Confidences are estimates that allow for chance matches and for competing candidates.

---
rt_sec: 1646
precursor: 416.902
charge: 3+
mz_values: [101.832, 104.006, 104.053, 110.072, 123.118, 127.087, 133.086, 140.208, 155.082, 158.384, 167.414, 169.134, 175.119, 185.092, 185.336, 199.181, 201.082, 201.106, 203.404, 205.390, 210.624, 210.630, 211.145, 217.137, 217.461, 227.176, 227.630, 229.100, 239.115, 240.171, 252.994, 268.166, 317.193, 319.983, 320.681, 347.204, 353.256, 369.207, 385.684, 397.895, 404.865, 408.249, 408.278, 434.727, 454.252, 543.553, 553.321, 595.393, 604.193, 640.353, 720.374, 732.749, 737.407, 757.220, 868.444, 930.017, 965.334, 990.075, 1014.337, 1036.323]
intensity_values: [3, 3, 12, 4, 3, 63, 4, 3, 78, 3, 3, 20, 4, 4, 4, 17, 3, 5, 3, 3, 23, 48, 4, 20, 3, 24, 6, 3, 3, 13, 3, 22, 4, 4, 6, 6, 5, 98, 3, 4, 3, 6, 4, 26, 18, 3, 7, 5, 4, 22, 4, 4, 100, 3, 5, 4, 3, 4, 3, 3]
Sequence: GPLLMPSVHAAR [0.99]
Modified residues: none; Chemical formula: C55H93N17O14S; Calculated monoisotopic mass: 1247.6809 Da; Share of listed intensity explained: 71%; Protein's organism: Homo sapiens; Neutral mass: 1247.684 Da
Interpreted peaks:
y1: 175.119
y3: 317.193
y4: 454.252
y4 2+: 227.630
y5: 553.321
y6: 640.353
y6 2+: 320.681
y7: 737.407
y7 2+: 369.207
y8: 868.444
y8 2+: 434.727
y11 3+: 397.895
b2: 155.082
b3: 268.166
y7-NH3: 720.374
a2: 127.087
a3: 240.171
int(PS): 185.092
int(LL-CO): 199.181
int(MP-CO): 201.106
int(PL): 211.145
int(LL): 227.176
int(MP): 229.100
immonium M: 104.053
immonium H: 110.072

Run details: Organism of origin: Homo sapiens. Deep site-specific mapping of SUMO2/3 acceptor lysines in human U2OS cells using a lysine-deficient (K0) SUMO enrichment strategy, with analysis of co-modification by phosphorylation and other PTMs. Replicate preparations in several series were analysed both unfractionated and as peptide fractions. Fragmentation technique: HCD.